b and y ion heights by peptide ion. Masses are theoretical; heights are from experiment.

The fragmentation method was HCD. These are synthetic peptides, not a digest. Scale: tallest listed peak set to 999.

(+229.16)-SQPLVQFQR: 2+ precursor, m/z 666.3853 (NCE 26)
175.1190 444 y1
317.2022 444 b1
445.2608 999 b2
578.3045 111 y4
655.3976 333 b4
754.4661 555 b5
882.5247 333 b6
887.5098 888 y7
1015.5684 222 y8
1029.5930 222 b7
1157.6516 222 b8

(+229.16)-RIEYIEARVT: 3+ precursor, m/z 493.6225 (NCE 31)
120.0655 180 y1
193.6393 123 b1 2+
219.1339 56 y2
314.7026 573 b3 2+
386.2713 67 b1
396.2343 213 b4 2+
446.2722 707 y4
452.7763 236 b5 2+
517.2976 876 b6 2+
552.8162 270 b7 2+
575.3148 999 y5
630.8668 79 b8 2+
688.3988 494 y6
791.4613 112 b4
851.4622 415 y7
904.5453 45 b5
980.5048 67 y8
1104.6251 45 b7

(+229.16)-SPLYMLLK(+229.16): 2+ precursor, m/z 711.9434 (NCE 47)
317.2022 999 b1
376.2757 779 y1
414.2550 70 b2
489.3598 440 y2
527.3391 450 b3
602.4438 230 y3
690.4024 430 b4
733.4844 160 y4
821.4429 210 b5
896.5477 80 y5
934.5269 60 b6
1009.6317 20 y6
1047.6110 10 b7
1106.6844 40 y7

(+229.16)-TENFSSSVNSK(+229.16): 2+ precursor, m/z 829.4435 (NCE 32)
331.2179 589 b1
376.2757 609 y1
460.2605 909 b2
463.3078 669 y2
574.3034 759 b3
577.3507 969 y3
676.4191 330 y4
721.3718 649 b4
763.4511 509 y5
808.4039 529 b5
850.4832 579 y6
895.4359 310 b6
937.5152 999 y7
982.4679 430 b7
1081.5364 460 b8
1084.5836 490 y8
1195.5792 420 b9
1198.6266 719 y9
1282.6113 320 b10
1327.6691 519 y10

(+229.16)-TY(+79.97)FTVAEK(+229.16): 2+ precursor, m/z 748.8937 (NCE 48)
331.2179 999 b1
376.2757 799 y1
505.3183 300 y2
574.2476 350 b2
576.3555 410 y3
675.4238 120 y4
721.3160 260 b3
776.4716 70 y5
822.3636 160 b4
921.4321 60 b5
923.5400 30 y6
992.4692 40 b6

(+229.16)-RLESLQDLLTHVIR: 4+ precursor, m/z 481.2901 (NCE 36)
175.1190 70 y1
262.6688 130 y4 2+
288.2030 60 y2
313.1927 50 y5 2+
314.7026 20 b3 2+
358.2186 30 b4 2+
369.7347 10 y6 2+
387.2714 160 y3
414.7607 70 b5 2+
478.7899 100 b6 2+
524.3303 170 y4
536.3034 999 b7 2+
592.8455 210 b8 2+
625.3780 210 y5
649.3875 60 b9 2+
699.9113 20 b10 2+
738.4621 50 y6
828.5141 10 b5
1071.5996 50 b7
1184.6836 20 b8

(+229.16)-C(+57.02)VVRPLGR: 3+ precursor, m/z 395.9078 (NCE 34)
175.1190 370 y1
221.6423 180 y4 2+
232.1404 120 y2
299.6928 30 y5 2+
345.2245 120 y3
349.2270 60 y6 2+
372.7230 500 b4 2+
390.2009 380 b1
398.7612 140 y7 2+
421.2494 30 b5 2+
442.2773 999 y4
477.7914 120 b6 2+
489.2693 569 b2
506.3022 220 b7 2+
588.3377 140 b3

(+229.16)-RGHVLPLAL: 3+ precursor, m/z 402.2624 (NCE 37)
132.1019 370 y1
203.1390 110 y2
290.6795 260 b3 2+
340.2137 480 b4 2+
386.2713 20 b1
396.7557 999 b5 2+
443.2928 20 b2
445.2821 480 b6 2+
501.8241 140 b7 2+
537.3427 10 b8 2+
580.3517 130 b3
679.4201 120 b4
792.5042 160 b5

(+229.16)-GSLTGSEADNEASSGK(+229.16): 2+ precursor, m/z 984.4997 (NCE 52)
287.1917 659 b1
374.2237 999 b2
376.2757 120 y1
433.2972 110 y2
487.3078 270 b3
520.3292 70 y3
588.3555 140 b4
607.3613 50 y4
645.3769 120 b5
678.3984 30 y5
732.4089 70 b6
861.4515 40 b7
1047.5156 30 b9

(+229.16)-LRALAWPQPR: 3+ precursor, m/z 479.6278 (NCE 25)
175.1190 130 y1
249.1452 270 y4 2+
250.1813 190 b2 2+
272.1717 100 y2
285.6999 80 b3 2+
342.1848 50 y5 2+
342.2419 70 b4 2+
343.2543 20 b1
377.7605 170 b5 2+
400.2303 30 y3
470.8001 549 b6 2+
497.2831 999 y4
519.3265 90 b7 2+
583.3558 929 b8 2+
631.8822 50 b9 2+
683.3624 190 y5
754.3995 130 y6
754.5137 40 b5
867.4835 60 y7
940.5930 90 b6

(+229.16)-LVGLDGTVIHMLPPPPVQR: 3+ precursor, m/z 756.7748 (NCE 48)
175.1190 410 y1
298.6794 80 y5 2+
303.1775 90 y2
343.2543 719 b1
402.2459 50 y3
442.3227 559 b2
596.3515 519 y5
612.4282 470 b4
617.8715 70 b10 2+
693.4042 470 y6
727.4551 779 b5
784.4766 519 b6
790.4570 799 y7
885.5243 999 b7
903.5411 180 y8
984.5927 569 b8
1034.5815 100 y9
1097.6768 170 b9
1171.6405 60 y10

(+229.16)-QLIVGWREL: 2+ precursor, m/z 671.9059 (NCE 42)
132.1019 60 y1
261.1445 10 y2
358.2288 999 b1
417.2456 90 y3
471.3128 929 b2
541.8372 150 b7 2+
584.3969 849 b3
603.3250 60 y4
606.3585 30 b8 2+
660.3464 170 y5
683.4653 410 b4
740.4868 450 b5
759.4148 240 y6
872.4988 260 y7
926.5661 80 b6
985.5829 260 y8

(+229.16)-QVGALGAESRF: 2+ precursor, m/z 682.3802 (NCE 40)
166.0863 40 y1
322.1874 60 y2
358.2288 999 b1
409.2194 609 y3
457.2972 270 b2
514.3187 290 b3
538.2620 30 y4
585.3558 639 b4
599.8407 100 b10 2+
666.3206 120 y6
698.4398 270 b5
755.4613 450 b6
779.4046 90 y7
826.4984 260 b7
850.4418 60 y8
907.4632 320 y9
955.5410 190 b8
1006.5316 350 y10
1042.5730 90 b9